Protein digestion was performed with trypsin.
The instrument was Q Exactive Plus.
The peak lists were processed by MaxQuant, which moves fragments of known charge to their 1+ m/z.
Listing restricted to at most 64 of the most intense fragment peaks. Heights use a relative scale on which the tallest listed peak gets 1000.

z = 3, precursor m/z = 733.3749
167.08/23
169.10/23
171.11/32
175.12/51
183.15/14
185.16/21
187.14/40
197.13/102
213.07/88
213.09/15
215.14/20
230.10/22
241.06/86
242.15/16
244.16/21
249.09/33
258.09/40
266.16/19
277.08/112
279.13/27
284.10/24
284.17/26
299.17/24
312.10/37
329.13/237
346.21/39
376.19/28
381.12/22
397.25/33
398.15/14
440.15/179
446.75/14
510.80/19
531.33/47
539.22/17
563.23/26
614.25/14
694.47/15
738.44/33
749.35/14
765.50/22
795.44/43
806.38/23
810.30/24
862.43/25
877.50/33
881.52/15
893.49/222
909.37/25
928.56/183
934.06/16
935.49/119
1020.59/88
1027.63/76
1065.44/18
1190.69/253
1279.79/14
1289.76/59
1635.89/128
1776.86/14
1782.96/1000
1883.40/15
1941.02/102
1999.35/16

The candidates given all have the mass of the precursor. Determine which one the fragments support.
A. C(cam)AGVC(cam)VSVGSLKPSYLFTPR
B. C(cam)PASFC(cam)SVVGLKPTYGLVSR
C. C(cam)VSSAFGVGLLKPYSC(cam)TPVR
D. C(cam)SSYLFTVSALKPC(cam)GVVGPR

Choice B, C(cam)PASFC(cam)SVVGLKPTYGLVSR. Matches among the b and y ions: 1 for A, 20 for B, 1 for C and 1 for D.

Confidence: 99%
Identified fragments: 169.10 internal PA | 171.11 internal GL | 175.12 y1 | 230.10 a2 | 258.09 b2 | 266.16 y5 2+ | 329.13 b3 | 398.15 b4-H2O | 446.75 y8 2+ | 510.80 y9 2+ | 531.33 y5 | 563.23 b5 | 738.44 y14 2+ | 795.44 y7 | 810.30 b7 | 909.37 b8 | 935.49 y17 2+ | 1020.59 y9 | 1065.44 b10 | 1190.69 y11 | 1289.76 y12 | 1635.89 y15 | 1782.96 y16 | 1941.02 y18